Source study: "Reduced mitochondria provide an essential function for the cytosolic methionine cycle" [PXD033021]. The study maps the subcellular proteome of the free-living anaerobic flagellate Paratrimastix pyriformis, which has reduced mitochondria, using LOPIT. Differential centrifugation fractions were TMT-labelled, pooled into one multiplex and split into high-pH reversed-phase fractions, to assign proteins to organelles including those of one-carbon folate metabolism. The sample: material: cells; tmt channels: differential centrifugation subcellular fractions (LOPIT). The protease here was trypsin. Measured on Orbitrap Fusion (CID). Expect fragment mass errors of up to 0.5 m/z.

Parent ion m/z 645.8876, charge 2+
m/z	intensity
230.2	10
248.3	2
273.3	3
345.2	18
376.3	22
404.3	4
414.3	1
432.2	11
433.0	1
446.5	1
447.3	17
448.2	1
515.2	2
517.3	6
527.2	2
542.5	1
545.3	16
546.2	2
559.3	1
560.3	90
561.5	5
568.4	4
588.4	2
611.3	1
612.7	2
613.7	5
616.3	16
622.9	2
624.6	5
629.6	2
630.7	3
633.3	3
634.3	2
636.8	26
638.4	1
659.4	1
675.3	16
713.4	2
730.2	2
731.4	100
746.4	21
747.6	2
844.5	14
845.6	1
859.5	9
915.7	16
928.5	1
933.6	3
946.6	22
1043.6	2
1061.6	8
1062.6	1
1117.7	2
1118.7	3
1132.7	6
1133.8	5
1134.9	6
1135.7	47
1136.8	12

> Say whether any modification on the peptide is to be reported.
Yes; a TMT 6/10/11-plex tag on the N-terminus and a TMT 6/10/11-plex tag on K8.

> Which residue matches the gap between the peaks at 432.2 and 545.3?
A difference of 113.1 is observed; it matches leucine or isoleucine (L/I), residue mass 113.1.

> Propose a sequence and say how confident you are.
(tmt)-DSLADLAK(tmt), 0.99

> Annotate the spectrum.
345.2: b1 | 376.3: y1 | 404.3: a2 | 414.3: b2-H2O | 432.2: b2 | 433.0: b2 M+1 | 447.3: y2 | 448.2: y2 M+1 | 517.3: a3 | 545.3: b3 | 546.2: b3 M+1 | 560.3: y3 | 561.5: y3 M+1 | 588.4: a4 | 616.3: b4 | 636.8: precursor-H2O^2 | 675.3: y4 | 713.4: b5-H2O | 731.4: b5 | 746.4: y5 | 747.6: y5 M+1 | 844.5: b6 | 845.6: b6 M+1 | 859.5: y6 | 915.7: b7 | 946.6: y7

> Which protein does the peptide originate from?
Proteasome subunit beta (PAPYR_3641, A0ABQ8URA7), residues 234 to 241.

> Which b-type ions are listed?
b1, b2, b3, b4, b5, b6 and b7.

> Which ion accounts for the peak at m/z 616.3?
m/z 616.3 = b4; the first 4 residues (DSLA), charge 1+.

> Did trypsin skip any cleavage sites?
It has none.